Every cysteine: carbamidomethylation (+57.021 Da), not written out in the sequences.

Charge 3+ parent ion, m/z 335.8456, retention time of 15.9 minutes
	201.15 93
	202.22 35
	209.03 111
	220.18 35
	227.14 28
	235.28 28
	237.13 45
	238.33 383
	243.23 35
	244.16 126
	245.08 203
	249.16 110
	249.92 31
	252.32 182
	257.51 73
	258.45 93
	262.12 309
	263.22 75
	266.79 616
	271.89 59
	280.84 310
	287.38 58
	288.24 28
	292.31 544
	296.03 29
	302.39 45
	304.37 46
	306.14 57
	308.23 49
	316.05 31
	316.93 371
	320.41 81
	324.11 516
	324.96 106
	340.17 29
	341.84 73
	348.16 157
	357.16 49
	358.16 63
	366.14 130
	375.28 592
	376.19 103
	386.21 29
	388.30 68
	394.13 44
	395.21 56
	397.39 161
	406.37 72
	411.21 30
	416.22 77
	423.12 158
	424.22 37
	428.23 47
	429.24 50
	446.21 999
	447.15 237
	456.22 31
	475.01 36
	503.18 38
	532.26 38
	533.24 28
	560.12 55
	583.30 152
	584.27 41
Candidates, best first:
- GHEVHALSR, near certain
Modified residues: none; Chemical formula: C42H68N16O13; Backbone bonds with an ion: 6 of 8; Protein match: Benzil reductase ((S)-benzoin forming) (yueD, O32099); Residues: 25-33; Order not shown by the fragments: H2-E3, S8-R9
Peaks accounted for:
mz,ion
262.12,y2
375.28,y3
446.21,y4
583.30,y5
292.31,y5^2
316.93,y8^3
324.11,b3
423.12,b4
280.84,b5^2
244.16,y2-H2O
245.08,y2-NH3
357.16,y3-H2O
397.39,y7-H2O^2
306.14,b3-H2O
376.19,y3 isotope
424.22,b4 isotope
447.15,y4 isotope
584.27,y5 isotope

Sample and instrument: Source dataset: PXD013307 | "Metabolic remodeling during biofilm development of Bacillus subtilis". The sample was prepared from Bacillus subtilis subsp. subtilis NCIB 3610 = ATCC 6051 = DSM 10. Sample details: strain: NCIB 3610; material: pellicle biofilm cells; time: 32 h. Enzyme used for proteolysis: trypsin. Method used for fragmentation: HCD. Expect fragment mass errors of up to 0.5 m/z.